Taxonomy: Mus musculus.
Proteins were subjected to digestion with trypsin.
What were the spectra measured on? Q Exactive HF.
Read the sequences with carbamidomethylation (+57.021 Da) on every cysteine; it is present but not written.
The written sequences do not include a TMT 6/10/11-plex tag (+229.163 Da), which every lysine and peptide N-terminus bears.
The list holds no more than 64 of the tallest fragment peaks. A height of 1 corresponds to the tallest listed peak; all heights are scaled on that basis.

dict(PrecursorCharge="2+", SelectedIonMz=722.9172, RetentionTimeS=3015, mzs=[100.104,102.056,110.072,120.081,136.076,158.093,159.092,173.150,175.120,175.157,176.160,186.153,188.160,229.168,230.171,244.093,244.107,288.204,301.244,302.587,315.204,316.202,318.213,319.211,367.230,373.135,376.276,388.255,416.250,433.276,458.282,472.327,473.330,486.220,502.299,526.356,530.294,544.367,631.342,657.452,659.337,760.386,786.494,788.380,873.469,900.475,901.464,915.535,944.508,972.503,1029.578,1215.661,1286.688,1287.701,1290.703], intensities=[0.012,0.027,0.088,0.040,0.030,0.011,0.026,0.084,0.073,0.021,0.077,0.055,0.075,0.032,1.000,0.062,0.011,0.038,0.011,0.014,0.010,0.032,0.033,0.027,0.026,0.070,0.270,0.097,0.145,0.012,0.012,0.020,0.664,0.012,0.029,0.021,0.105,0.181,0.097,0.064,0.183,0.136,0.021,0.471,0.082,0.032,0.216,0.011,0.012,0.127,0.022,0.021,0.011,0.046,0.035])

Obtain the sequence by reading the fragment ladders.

Neutral mass 1443.820 Da (precursor m/z 722.9172, 2+).

y series, C-terminal end first, starting from the mass of water plus a proton (19.018):
y1 376.276: +357.258 = K(+229.16)
y2 473.330: +97.054 = P
y3 544.367: +71.037 = A
y4 657.452: +113.085 = L/I
y5 786.494: +129.042 = E
y6 915.535: +129.041 = E
y7 1029.578: +114.043 = N
Mass difference, last y ion to MH+: 415.25 = W with the terminal +229.16

b series | from N-terminus | start H+ (1.007):
b1 416.250: +415.243 = W with the terminal +229.16
b2 530.294: +114.044 = N
b3 659.337: +129.043 = E
b4 788.380: +129.043 = E
b5 901.464: +113.084 = L/I
b6 972.503: +71.039 = A
The gap from the last b ion to the whole peptide (MH+, less water) is 454.31, which corresponds to perhaps K(+229.16) + P (order unknown)

The peptide that matches is WNEEIAPK, with a calculated mass of 1443.813 Da. Note that the steps do not separate L from I.

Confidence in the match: near certain, 99%
Annotated peaks: y1 376.276 | y2 473.330 | y3 544.367 | y4 657.452 | y5 786.494 | y6 915.535 | y7 1029.578 | b1 416.250 | b2 530.294 | b3 659.337 | b4 788.380 | b5 901.464 | b6 972.503 | y3-H2O 526.356 | a1 388.255 | a2 502.299 | a3 631.342 | a4 760.386 | a5 873.469 | a6 944.508 | int. NE 244.093 | int. NEE 373.135 | int. NEEI 486.220 | E immonium 102.056 | W immonium 159.092 | intact tag 230.171